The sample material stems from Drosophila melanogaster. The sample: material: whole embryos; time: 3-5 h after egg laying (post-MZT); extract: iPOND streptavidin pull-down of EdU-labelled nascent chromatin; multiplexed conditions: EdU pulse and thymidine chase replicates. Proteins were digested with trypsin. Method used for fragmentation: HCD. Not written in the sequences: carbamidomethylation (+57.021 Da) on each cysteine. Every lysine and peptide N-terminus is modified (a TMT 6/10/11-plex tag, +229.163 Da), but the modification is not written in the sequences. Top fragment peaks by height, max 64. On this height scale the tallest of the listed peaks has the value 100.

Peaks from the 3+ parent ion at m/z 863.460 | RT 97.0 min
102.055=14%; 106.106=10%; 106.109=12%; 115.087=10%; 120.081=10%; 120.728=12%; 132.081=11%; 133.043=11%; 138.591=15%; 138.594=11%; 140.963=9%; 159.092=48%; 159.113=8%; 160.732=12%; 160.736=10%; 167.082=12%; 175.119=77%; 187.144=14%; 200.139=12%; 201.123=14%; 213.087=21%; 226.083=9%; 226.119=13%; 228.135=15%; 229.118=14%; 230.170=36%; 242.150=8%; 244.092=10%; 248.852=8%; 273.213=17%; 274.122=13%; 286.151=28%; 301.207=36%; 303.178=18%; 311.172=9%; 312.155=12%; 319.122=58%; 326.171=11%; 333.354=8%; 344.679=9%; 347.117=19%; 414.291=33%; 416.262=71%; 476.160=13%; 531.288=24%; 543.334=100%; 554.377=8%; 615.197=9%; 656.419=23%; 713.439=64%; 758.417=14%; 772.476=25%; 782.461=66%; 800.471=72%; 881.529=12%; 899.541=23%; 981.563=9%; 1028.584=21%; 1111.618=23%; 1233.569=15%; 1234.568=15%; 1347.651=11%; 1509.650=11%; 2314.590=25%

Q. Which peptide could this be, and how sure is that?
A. ALELGSVETLICWENLDIQR
Reliability: high, 99%

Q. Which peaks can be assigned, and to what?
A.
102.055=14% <imm E>; 106.106=10% <?>; 106.109=12% <?>; 115.087=10% <?>; 120.081=10% <?>; 120.728=12% <?>; 132.081=11% <?>; 133.043=11% <imm C(cam)>; 138.591=15% <?>; 138.594=11% <?>; 140.963=9% <?>; 159.092=48% <imm W>; 159.113=8% <?>; 160.732=12% <?>; 160.736=10% <?>; 167.082=12% <?>; 175.119=77% <y(1)>; 187.144=14% <?>; 200.139=12% <NL-CO internal>; 201.123=14% <VE-CO internal>; 213.087=21% <?>; 226.083=9% <EN-H2O internal>; 226.119=13% <?>; 228.135=15% <NL internal>; 229.118=14% <VE internal>; 230.170=36% <whole tag>; 242.150=8% <IQ internal>; 244.092=10% <EN internal>; 248.852=8% <?>; 273.213=17% <a(1)>; 274.122=13% <IC internal>; 286.151=28% <y(2)-NH3>; 301.207=36% <b(1)>; 303.178=18% <y(2)>; 311.172=9% <?>; 312.155=12% <?>; 319.122=58% <CW-CO internal>; 326.171=11% <?>; 333.354=8% <?>; 344.679=9% <?>; 347.117=19% <CW internal>; 414.291=33% <b(2)>; 416.262=71% <y(3)>; 476.160=13% <CWE internal>; 531.288=24% <y(4)>; 543.334=100% <b(3)>; 554.377=8% <?>; 615.197=9% <?>; 656.419=23% <b(4)>; 713.439=64% <b(5)>; 758.417=14% <y(6)>; 772.476=25% <a(6)>; 782.461=66% <b(6)-H2O>; 800.471=72% <b(6)>; 881.529=12% <b(7)-H2O>; 899.541=23% <b(7)>; 981.563=9% <?>; 1028.584=21% <b(8)>; 1111.618=23% <b(9)-H2O>; 1233.569=15% <y(9)>; 1234.568=15% <y(9) isotope>; 1347.651=11% <?>; 1509.650=11% <?>; 2314.590=25% <?>

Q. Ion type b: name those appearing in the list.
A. b1, b2, b3, b4, b5, b6, b7 and b8.